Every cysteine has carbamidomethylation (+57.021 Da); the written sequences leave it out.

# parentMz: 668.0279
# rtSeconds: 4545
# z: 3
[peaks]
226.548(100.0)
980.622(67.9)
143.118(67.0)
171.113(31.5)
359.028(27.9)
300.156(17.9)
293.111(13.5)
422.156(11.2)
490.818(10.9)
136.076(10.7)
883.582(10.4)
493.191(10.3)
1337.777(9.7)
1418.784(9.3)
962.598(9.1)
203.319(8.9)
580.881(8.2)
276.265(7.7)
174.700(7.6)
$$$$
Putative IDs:
1. GIEMAYEEVPTVLGRPIK - 0.90
Elemental formula: C90H148N22O27S
Calculated mass: 2001.0605 Da
Share of listed intensity explained: 59%
Observed mass: 2001.062 Da
Fragment annotation: 883.582: y8 | 980.622: y9 | 490.818: y9++ | 1337.777: y12 | 171.113: b2 | 300.156: b3 | 143.118: a2 | 293.111: YE internal | 422.156: YEE internal | 493.191: AYEE internal | 136.076: imm Y

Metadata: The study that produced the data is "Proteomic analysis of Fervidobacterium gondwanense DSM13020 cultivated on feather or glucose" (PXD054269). The sample derives from Fervidobacterium gondwanense DSM 13020. Sample details: strain: DSM 13020; genome: CP126501. Cleaved with trypsin. The mass spectrometer was Orbitrap Exploris 480.